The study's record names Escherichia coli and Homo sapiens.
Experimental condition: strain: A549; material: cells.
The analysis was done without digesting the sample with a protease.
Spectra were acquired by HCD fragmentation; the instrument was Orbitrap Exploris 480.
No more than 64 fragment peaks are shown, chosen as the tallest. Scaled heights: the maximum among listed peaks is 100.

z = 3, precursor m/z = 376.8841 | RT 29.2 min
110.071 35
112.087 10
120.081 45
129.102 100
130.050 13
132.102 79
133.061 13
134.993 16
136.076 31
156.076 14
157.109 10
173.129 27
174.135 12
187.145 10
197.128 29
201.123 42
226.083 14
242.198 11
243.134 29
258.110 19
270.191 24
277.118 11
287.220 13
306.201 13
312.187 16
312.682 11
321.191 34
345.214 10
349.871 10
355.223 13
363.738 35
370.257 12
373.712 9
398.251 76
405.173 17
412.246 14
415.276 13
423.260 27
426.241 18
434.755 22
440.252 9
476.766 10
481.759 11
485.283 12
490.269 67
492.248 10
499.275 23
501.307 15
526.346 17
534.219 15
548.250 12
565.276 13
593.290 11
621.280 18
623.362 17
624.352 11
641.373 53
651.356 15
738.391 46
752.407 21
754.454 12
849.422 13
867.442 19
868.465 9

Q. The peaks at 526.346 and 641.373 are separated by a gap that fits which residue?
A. The interval measures 115.027 and matches aspartate (D), residue mass 115.027.

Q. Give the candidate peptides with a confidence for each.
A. RIQKDINEL
Probability correct: 0.99

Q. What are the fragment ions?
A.
y1+	132.102
b3+	398.251
b8-H2O++	490.269
b5+	641.373
b5++	321.191
y2-H2O+	243.134
b2+	270.191
b8++	499.275
b7++	434.755
b7-NH3++	426.241
b4+	526.346
b5-H2O+	623.362
b5-H2O++	312.187
a3+	370.257
b6+	754.454
a2+	242.198
b5-NH3+	624.352
immonium R-NH3	112.087

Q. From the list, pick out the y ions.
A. y1.

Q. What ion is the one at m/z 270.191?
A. Ion: b2+. m/z: 270.191. Corresponds to the first 2 residues (RI), charge 1+.

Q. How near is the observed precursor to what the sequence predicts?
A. Against the calculated m/z of 376.8839, the error is +0.5 ppm.